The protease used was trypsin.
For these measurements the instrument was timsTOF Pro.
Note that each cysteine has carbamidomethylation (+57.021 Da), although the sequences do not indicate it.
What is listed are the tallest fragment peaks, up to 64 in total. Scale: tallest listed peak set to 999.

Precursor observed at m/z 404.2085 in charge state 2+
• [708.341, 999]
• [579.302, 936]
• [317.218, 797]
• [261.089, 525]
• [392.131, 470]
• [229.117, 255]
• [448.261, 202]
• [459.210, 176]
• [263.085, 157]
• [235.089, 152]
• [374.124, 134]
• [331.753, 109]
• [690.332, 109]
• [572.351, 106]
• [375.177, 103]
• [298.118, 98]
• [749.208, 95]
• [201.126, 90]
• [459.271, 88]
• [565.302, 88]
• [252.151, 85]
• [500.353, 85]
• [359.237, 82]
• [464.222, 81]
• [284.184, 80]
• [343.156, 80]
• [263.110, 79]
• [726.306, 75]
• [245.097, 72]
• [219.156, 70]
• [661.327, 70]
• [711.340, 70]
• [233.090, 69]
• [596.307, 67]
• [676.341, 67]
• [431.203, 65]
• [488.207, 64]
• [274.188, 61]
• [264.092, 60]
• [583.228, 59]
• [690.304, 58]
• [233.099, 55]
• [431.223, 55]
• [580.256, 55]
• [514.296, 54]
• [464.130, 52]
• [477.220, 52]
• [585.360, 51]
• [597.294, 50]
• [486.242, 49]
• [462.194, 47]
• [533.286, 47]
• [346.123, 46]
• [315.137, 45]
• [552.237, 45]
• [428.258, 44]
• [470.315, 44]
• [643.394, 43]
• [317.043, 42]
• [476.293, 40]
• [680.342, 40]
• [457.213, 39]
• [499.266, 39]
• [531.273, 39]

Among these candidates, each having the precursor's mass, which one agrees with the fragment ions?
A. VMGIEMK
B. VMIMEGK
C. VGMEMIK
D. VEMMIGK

Option D: VEMMIGK.

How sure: 0.99
Peak labels:
a2: 201.126
b2: 229.117
internal-EM: 261.089
y3: 317.218
internal-EMM: 392.131
y4: 448.261
y5: 579.302
y6-H2O: 690.332
y6: 708.341